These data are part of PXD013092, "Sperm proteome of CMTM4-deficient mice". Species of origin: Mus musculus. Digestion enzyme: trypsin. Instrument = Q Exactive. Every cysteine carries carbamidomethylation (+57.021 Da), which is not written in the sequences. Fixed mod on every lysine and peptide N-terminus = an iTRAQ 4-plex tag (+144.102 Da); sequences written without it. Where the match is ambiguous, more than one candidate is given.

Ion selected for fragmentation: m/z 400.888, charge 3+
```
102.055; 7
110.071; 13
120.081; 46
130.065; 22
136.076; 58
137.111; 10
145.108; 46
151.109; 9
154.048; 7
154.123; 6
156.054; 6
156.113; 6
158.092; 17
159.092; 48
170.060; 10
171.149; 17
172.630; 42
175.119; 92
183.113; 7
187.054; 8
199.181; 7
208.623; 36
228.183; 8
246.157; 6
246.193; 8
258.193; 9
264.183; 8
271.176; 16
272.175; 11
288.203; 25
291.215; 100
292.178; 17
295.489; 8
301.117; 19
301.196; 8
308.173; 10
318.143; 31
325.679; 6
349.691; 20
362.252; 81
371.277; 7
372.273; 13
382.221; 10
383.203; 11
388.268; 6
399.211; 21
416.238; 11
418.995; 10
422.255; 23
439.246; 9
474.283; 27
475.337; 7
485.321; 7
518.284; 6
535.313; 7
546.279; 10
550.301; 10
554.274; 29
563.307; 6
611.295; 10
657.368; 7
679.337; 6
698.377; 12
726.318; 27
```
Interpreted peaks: imm F = 120.081, intact tag = 145.108, a1 = 264.183, y1 = 291.215, b1 = 292.178, y2 = 362.252, b2 = 439.246, y3 = 475.337, b3 = 554.274, b4 = 611.295, b5 = 726.318
Candidate peptides:
#1 FFDGDLAK (99%)
Formula: C51[13C]6H85N11[15N]2O15; Share of listed intensity explained: 32%; Bonds covered: 7 of 7; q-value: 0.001; Neutral mass: 1199.642 Da; Order taken from the database: none